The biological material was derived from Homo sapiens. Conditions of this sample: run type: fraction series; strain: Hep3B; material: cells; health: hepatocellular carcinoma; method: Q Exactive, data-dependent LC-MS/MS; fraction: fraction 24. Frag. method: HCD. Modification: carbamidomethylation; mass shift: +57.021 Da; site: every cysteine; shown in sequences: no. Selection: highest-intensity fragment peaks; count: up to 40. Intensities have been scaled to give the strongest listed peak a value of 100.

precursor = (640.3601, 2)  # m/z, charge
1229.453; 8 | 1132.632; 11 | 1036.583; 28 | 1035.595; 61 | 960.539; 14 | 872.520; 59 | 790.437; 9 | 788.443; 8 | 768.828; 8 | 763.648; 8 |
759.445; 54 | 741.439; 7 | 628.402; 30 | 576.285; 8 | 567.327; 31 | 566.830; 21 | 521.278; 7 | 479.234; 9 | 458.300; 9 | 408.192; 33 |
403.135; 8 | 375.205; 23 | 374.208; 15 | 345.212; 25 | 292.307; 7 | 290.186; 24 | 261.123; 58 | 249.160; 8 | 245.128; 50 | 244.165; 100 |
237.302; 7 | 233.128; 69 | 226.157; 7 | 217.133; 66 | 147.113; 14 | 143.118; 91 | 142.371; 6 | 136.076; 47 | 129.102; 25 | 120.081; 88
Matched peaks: 120.081 [imm. F]; 129.102 [y1-H2O]; 136.076 [imm. Y]; 147.113 [y1]; 217.133 [a2]; 226.157 [y2-H2O]; 233.128 [internal PY-CO]; 244.165 [y2]; 245.128 [b2]; 261.123 [internal PY]; 345.212 [y3]; 374.208 [internal PYL]; 408.192 [b3]; 458.300 [y4]; 479.234 [internal YLMA]; 521.278 [b4]; 566.830 [y10(2+)]; 576.285 [internal PYLMA]; 628.402 [y6]; 741.439 [y7-H2O]; 759.445 [y7]; 872.520 [y8]; 1035.595 [y9]; 1132.632 [y10]
Peptide call: FPYLMAVLTPK 0.99
Theoretical neutral mass: 1278.7046 Da
Mass error: +0.8 ppm
Bonds covered: 9 of 10
Taxon: Homo sapiens
Order taken from the database: A6-V7